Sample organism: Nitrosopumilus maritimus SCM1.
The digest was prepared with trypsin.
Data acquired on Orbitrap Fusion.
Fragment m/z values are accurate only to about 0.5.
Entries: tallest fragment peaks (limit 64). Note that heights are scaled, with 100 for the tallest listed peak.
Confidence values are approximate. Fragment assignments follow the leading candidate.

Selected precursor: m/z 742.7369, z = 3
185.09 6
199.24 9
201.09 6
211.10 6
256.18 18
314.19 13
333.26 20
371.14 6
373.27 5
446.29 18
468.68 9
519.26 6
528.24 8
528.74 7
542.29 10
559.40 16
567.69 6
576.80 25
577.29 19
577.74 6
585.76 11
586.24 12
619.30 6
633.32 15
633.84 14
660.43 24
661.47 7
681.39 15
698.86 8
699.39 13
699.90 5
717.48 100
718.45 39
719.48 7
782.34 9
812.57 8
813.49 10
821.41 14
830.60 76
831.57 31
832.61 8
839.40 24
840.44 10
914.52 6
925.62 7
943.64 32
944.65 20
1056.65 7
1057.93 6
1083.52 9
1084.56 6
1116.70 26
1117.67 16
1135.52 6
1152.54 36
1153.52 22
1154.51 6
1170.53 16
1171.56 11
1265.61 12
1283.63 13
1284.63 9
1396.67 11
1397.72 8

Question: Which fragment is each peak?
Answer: 717.48 (y7) | 830.60 (y8) | 718.45 (y7+i) | 1152.54 (b11-18) | 943.64 (y9) | 831.57 (y8+i) | 576.80 (b11-18^2) | 660.43 (y6) | 839.40 (b8) | 1153.52 (b11-18+i) | 944.65 (y9+i) | 333.26 (y3) | 446.29 (y4) | 1170.53 (b11) | 559.40 (y5) | 681.39 (b6) | 633.32 (b12-18^2) | 821.41 (b8-18) | 1283.63 (b12) | 1265.61 (b12-18) | 586.24 (b11^2) | 1396.67 (b13) | 1171.56 (b11+i) | 840.44 (b8+i) | 542.29 (b10^2) | 813.49 (y8-17) | 1083.52 (b10) | 468.68 (b9^2) | 782.34 (b7) | 1284.63 (b12+i) | 1397.72 (b13+i) | 698.86 (b13^2) | 812.57 (y8-18) | 528.74 (y10^2) | 661.47 (y6+i) | 925.62 (y9-18) | 211.10 (b2-18) | 1084.56 (b10+i) | 201.09 (a2)

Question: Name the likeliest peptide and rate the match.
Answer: DLHDAETGPFSILIGTILSAR
Confidence: 0.90

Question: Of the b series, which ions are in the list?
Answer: b6, b7, b8, b9, b10, b11, b12 and b13.

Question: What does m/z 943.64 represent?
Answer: The signal at m/z 943.64 corresponds to y9, namely the last 9 residues (LIGTILSAR), charge 1+.

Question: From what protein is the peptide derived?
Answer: Endonuclease III (nth, A9A543), residues 27 to 47.

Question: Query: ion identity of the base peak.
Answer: m/z 717.48, ion y7, the last 7 residues (GTILSAR), charge 1+.